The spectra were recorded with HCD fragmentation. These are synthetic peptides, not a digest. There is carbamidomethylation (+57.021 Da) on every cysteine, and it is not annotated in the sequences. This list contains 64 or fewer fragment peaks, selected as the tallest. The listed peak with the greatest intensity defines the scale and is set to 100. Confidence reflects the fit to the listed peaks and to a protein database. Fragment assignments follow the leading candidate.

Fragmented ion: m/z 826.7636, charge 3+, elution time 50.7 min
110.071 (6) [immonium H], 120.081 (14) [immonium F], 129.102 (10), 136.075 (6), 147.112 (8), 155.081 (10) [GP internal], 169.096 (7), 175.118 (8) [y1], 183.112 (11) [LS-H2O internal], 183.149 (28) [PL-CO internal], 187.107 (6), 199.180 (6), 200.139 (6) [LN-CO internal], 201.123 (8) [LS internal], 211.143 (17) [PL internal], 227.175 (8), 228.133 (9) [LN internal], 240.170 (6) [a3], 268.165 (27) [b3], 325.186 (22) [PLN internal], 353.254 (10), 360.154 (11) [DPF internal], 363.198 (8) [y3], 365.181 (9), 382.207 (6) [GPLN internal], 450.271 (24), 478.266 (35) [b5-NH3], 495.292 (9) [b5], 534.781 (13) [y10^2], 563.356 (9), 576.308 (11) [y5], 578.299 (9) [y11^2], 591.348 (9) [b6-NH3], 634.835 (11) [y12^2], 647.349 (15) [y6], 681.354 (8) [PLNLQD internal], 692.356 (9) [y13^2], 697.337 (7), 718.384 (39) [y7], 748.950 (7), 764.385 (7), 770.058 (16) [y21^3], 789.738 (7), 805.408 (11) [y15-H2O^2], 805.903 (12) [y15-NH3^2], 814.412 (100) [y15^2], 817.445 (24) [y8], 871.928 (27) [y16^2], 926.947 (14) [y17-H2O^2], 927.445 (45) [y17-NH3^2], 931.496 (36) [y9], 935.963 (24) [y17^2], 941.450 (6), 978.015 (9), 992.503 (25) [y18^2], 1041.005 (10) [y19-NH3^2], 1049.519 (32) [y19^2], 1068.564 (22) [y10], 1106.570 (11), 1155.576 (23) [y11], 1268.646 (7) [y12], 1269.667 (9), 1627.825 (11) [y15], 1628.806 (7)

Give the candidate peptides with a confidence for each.
LGPLNLQDPFDLSHNVAANVTSR
Probability correct: 99%
Close rivals: none close